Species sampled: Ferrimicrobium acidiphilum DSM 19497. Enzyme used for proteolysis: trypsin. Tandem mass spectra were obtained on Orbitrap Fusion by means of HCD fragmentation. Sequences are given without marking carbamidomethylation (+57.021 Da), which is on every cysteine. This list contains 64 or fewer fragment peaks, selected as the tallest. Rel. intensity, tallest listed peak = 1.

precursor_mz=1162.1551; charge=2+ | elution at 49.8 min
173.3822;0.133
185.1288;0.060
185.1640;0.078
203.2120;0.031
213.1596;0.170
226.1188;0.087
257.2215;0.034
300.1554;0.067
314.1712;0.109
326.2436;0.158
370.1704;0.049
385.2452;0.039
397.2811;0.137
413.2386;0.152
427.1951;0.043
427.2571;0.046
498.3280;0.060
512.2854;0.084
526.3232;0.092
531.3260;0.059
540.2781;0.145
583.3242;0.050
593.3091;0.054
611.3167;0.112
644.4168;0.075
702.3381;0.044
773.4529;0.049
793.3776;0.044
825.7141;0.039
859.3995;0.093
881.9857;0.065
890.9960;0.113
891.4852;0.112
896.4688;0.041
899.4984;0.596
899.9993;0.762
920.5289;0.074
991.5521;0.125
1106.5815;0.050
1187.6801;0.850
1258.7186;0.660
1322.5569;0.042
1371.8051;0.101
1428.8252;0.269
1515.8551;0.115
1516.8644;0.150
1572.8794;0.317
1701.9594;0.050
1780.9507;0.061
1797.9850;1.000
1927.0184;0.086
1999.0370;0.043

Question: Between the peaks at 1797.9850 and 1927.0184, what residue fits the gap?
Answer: Observed difference: 129.0334. Matching residue: glutamate (E). Residue mass: 129.0426.

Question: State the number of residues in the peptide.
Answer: Residues: 23.

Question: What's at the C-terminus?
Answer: It is arginine (R).

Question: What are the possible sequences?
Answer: VILAEPQGSGIAPVAFELATLAR (confidence 99%)

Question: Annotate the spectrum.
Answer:
m/z 185.1288: internal LA
m/z 185.1640: a(2)
m/z 213.1596: b(2)
m/z 226.1188: internal PQ
m/z 314.1712: internal LAE
m/z 326.2436: b(3)
m/z 370.1704: internal PQGS
m/z 397.2811: b(4)
m/z 427.1951: internal PQGSG
m/z 427.2571: internal ILAE
m/z 498.3280: a(5)
m/z 526.3232: b(5)
m/z 531.3260: y(5)
m/z 540.2781: internal PQGSGI
m/z 644.4168: y(6)
m/z 773.4529: y(7)
m/z 899.4984: y(18)^2
m/z 899.9993: y(18)^2 13C
m/z 920.5289: y(8)
m/z 991.5521: y(9)
m/z 1187.6801: y(11)
m/z 1258.7186: y(12)
m/z 1371.8051: y(13)
m/z 1428.8252: y(14)
m/z 1515.8551: y(15)
m/z 1516.8644: y(15) 13C
m/z 1572.8794: y(16)
m/z 1780.9507: y(18)-NH3
m/z 1797.9850: y(18)
m/z 1927.0184: y(19)

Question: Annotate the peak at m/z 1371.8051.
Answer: The signal at m/z 1371.8051 corresponds to y(13), namely the last 13 residues (IAPVAFELATLAR), charge 1+.

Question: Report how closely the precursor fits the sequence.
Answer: Calculated m/z 1162.1546 implies an error of +0.4 ppm.